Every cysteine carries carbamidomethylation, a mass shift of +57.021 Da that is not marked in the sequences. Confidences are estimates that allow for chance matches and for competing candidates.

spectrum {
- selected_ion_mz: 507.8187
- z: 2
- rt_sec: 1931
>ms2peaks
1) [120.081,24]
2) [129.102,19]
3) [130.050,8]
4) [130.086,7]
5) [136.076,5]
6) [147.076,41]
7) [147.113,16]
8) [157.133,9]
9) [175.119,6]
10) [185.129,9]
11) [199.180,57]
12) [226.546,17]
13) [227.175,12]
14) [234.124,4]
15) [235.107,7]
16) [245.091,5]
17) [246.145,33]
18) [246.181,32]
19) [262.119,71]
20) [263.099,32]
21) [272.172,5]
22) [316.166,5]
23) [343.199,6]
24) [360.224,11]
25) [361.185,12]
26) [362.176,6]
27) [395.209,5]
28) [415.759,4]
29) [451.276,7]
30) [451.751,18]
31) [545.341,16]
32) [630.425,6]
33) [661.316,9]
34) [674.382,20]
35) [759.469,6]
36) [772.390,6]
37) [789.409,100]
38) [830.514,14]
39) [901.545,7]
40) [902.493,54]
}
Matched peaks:
* 175.12 = y1 +R
* 630.43 = y5
* 759.47 = y6 +E
* 830.51 = y7 +A
* 415.76 = y7^2
* 901.55 = y8 +A
* 451.28 = y8^2
* 185.13 = b2 +LA
* 157.13 = a2
ID: LAAETLIKR
Probability correct: 0.90
Modifications: none
Theoretical neutral mass: 1013.6233 Da
Precursor error: -0.5 ppm
Bonds covered: 5 of 8
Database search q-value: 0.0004
Order not shown by the fragments: T5-K8
Probable co-eluting peptide: ILDELREK (2+, m/z 508.29): y1 147.11, b2 227.18, y4 545.34, y5 674.38, y6 789.41, y7 902.49

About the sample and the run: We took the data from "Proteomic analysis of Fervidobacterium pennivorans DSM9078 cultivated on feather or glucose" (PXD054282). organism=Fervidobacterium pennivorans DSM 9078. Proteins were proteolysed with trypsin. Data acquired on Orbitrap Exploris 480.